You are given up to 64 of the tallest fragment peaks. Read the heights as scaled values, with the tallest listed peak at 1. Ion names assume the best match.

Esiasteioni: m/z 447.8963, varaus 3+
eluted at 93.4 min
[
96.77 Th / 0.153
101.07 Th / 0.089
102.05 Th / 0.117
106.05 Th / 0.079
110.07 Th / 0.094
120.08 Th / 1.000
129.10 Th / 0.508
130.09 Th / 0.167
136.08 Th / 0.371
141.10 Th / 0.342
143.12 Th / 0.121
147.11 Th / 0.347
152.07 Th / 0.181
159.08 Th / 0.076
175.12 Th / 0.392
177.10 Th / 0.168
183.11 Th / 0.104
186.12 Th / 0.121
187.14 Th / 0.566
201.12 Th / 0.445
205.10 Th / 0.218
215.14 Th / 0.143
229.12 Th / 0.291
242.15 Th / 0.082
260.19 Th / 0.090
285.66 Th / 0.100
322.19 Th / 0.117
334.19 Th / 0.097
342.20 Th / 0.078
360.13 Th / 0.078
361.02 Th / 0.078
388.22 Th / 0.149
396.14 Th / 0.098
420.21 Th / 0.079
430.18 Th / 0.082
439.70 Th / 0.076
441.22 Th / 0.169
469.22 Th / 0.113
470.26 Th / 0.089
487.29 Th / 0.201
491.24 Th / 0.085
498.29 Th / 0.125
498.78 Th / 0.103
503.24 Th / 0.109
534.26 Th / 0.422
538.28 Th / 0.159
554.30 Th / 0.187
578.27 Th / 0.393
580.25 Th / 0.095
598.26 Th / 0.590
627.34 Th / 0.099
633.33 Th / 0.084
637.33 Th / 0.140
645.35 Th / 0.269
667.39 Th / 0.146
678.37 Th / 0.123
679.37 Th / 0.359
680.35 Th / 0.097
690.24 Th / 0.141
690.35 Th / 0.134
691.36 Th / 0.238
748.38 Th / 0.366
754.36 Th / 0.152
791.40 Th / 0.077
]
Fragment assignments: 175.12 is y1 | 322.19 is y2 | 469.22 is y3 | 598.26 is y4 | 754.36 is y6 | 388.22 is b3 | 487.29 is b4 | 645.35 is b6 | 534.26 is y4-CH4SO | 580.25 is y4-H2O | 690.35 is y6-CH4SO | 791.40 is y7-CH4SO | 470.26 is b4-NH3 | 285.66 is b5-H2O(2+) | 627.34 is b6-H2O | 102.05 is imm E | 120.08 is imm F
Peptide call: K(+57.02)TTVTGVEM(+15.99)FR - uncertain; (+57.02)-KTTVTGVEM(+15.99)FR - outside chance
Neutral mass: 1340.667 Da

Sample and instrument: Conditions of this sample: organism: Synechococcus; treatment: cyanophage infection. The proteins were cleaved with trypsin. Peptides were fragmented with HCD and the spectra were recorded on Q Exactive.